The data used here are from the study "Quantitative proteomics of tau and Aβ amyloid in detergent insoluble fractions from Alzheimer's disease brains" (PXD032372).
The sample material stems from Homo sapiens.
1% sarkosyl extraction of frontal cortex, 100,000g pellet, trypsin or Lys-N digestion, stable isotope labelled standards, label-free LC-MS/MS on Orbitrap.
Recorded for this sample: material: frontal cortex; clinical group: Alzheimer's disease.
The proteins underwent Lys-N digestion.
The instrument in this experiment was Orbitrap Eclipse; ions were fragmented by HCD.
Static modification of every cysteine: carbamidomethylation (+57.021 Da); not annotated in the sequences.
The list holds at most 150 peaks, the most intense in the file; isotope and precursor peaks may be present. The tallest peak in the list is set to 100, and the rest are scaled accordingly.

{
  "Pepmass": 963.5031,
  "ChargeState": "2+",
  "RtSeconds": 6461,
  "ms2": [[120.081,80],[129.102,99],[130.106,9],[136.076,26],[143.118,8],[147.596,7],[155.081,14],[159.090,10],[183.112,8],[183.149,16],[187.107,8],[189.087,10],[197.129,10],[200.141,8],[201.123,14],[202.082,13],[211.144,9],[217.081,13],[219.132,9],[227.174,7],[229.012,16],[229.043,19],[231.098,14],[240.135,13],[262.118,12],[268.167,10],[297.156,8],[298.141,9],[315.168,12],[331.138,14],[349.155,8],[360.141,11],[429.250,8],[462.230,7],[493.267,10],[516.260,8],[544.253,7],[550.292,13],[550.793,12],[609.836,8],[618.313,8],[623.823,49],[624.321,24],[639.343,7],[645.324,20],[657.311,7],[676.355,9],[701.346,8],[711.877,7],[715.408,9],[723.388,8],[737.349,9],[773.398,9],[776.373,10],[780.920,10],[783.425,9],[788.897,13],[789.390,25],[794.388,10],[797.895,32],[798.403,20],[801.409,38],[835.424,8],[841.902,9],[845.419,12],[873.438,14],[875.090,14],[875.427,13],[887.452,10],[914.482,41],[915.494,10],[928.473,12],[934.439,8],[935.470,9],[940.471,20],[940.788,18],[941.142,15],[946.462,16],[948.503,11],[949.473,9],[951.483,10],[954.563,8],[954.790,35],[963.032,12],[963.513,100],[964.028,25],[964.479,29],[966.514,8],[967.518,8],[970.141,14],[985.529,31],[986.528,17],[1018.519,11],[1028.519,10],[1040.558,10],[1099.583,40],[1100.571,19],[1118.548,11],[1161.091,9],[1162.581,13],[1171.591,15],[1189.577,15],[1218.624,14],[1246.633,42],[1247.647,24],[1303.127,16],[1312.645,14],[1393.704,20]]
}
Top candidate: KAGATSEGVLANFFNSLLS (99%)
Modifications: none; Molecular formula: C86H136N22O28; Calculated mass: 1924.9894 Da; Precursor mass error: +1.1 ppm; Explained intensity: 38%
What each peak is:
120.081  Imm-F
183.112  b2-NH3
200.141  b2
201.123  y2-H2O
219.132  y2
240.135  b3-NH3
297.156  int NSL-H2O
315.168  int NSL
429.250  b5
462.230  int FNSL
493.267  b11++
516.260  y5-NH3
550.292  b12++
550.793  b12++ M+1
623.823  b13++
624.321  b13++ M+1
645.324  b7
788.897  b16-H2O++
789.390  b16-NH3++
797.895  b16++
798.403  b16++ M+1
801.409  b9
845.419  b17-H2O++
914.482  b10
967.518  b11-H2O
985.529  b11
986.528  b11 M+1
1099.583  b12
1246.633  b13
1247.647  b13 M+1
1393.704  b14